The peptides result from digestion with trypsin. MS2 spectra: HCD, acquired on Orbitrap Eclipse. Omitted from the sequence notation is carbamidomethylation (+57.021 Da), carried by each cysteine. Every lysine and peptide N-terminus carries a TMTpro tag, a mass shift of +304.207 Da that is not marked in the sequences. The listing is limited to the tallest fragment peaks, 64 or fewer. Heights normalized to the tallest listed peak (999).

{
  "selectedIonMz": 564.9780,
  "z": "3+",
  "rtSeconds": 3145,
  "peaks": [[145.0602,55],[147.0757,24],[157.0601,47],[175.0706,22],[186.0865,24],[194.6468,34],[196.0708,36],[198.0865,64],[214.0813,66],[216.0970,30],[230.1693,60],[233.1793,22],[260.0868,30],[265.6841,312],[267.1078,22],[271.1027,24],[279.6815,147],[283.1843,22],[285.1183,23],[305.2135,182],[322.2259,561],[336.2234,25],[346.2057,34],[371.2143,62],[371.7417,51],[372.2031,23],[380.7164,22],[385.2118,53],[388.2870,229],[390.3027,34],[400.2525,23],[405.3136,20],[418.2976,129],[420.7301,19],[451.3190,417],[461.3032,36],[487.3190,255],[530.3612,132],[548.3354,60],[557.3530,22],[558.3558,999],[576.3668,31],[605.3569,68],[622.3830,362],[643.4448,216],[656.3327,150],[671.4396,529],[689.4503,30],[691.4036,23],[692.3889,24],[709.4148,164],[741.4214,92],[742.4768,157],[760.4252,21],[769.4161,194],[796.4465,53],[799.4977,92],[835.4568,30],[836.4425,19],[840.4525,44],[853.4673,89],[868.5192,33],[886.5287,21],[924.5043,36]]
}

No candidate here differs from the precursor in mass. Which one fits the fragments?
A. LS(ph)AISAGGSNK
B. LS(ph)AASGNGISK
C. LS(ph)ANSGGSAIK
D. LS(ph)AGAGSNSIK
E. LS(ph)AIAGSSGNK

Answer: E, LS(ph)AIAGSSGNK. For the b and y ions, the match counts are 7 for A, 3 for B, 3 for C, 3 for D and 11 for E.

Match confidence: 0.99
Fragment annotation: 145.06 [int(GS)]; 147.08 [int(SS-CO)]; 157.06 [int(SS-H2O)]; 175.07 [int(SS)]; 198.09 [int(AGS-H2O)]; 216.10 [int(AGS)]; 283.18 [y2^2]; 305.21 [whole tag]; 346.21 [y4-H2O^2]; 390.30 [a1]; 418.30 [b1]; 451.32 [y1]; 487.32 [b2-H3PO4]; 548.34 [y2-NH3]; 558.36 [b3-H3PO4]; 605.36 [y3-NH3]; 622.38 [y3]; 656.33 [b3]; 671.44 [b4-H3PO4]; 691.40 [y4-H2O]; 692.39 [y4-NH3]; 709.41 [y4]; 741.42 [a4]; 742.48 [b5-H3PO4]; 769.42 [b4]; 796.45 [y5]; 799.50 [b6-H3PO4]; 835.46 [y6-H2O]; 836.44 [y6-NH3]; 840.45 [b5]; 853.47 [y6]; 886.53 [b7-H3PO4]; 924.50 [y7]